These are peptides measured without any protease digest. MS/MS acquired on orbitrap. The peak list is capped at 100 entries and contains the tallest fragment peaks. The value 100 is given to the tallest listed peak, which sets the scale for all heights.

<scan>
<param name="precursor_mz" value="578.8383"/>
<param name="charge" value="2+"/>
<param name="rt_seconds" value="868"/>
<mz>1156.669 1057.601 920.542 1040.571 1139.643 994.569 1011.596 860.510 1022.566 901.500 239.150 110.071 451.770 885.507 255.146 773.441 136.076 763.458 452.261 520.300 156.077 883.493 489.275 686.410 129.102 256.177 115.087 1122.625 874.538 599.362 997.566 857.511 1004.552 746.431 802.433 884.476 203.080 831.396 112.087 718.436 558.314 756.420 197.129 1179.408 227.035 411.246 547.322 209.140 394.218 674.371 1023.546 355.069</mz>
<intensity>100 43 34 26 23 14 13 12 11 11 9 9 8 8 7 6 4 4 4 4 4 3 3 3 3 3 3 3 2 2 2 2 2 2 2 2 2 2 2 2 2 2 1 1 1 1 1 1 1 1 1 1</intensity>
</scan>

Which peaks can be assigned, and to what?
y2 (255.15), y3 (411.25), y4 (558.31), y5 (686.41), y6 (773.44), y7 (901.50), y8 (1057.60), b2 (256.18), b5 (599.36), b6 (746.43), b7 2+ (451.77), b8 2+ (520.30), y3-NH3 (394.22), y6-NH3 (756.42), y7-H2O (883.49), y7-NH3 (884.48), y8-NH3 (1040.57), b2-NH3 (239.15), b7-NH3 (885.51), b8-NH3 (1022.57), a6 (718.44), p (1156.67), immonium H (110.07), immonium R-NH3 (112.09)

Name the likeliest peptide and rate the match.
1) VRQSKFRHV	99%

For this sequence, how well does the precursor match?
From the calculated m/z, 578.8385, an error of -0.4 ppm follows.